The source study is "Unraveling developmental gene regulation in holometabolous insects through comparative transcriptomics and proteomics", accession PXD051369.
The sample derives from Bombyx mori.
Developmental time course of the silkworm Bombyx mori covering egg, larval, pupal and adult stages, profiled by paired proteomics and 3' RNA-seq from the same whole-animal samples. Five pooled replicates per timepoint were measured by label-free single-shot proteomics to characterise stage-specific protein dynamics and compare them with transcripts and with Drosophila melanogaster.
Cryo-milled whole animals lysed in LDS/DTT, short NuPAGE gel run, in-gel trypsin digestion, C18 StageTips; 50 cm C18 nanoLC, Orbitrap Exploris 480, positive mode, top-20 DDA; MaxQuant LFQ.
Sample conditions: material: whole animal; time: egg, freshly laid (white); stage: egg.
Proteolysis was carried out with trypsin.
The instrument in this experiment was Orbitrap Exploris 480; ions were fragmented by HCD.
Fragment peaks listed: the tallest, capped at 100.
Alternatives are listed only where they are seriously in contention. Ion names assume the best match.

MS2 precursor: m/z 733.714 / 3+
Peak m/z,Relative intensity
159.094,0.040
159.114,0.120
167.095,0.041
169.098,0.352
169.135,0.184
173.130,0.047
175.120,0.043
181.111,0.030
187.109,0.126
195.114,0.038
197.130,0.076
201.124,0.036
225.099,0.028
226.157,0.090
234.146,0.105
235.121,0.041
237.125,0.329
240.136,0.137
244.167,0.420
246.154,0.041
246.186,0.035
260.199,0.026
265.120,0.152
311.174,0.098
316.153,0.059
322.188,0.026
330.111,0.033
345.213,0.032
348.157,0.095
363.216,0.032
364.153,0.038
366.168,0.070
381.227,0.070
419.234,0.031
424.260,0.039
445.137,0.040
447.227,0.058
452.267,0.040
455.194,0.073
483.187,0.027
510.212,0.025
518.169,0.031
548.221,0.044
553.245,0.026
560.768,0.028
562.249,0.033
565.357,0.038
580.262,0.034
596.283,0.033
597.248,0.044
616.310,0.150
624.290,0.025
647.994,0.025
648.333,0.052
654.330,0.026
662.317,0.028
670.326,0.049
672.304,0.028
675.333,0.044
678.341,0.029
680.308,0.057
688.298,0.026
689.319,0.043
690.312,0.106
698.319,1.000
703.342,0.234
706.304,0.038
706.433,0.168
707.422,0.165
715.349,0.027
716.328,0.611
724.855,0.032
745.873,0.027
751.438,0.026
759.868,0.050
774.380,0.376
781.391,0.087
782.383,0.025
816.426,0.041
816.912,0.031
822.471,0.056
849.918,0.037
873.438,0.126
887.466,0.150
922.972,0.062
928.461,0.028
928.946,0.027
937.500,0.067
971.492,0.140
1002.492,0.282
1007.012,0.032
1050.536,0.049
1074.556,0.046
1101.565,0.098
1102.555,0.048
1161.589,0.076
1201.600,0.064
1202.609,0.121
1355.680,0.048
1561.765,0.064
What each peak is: 159.094 immonium W, 159.114 a2, 169.098 b2-18, 187.109 b2, 226.157 y2-18, 240.136 b3-18, 244.167 y2, 311.174 int(PVN), 322.188 int(LAH), 363.216 y3-18, 381.227 y3, 424.260 int(PVNL), 452.267 y4, 510.212 int(HDAW), 565.357 y5, 678.341 y11^2+, 724.855 b13^2+, 751.438 y6, 759.868 y12^2+, 816.426 y13^2+, 822.471 y7, 873.438 y14^2+, 922.972 y15^2+, 937.500 y8, 971.492 y16^2+, 1007.012 y17^2+, 1050.536 y18^2+, 1074.556 y9, 1161.589 y10, 1355.680 y11
Proposed sequence: VSAPVNLYH(cam)SHDAWLAHPK
Confidence: 90%
Theoretical neutral mass: 2198.1021 Da
Matched intensity: 28%
Bonds covered: 17 of 18
Taxon: Bombyx mori
Observed mass: 2198.120 Da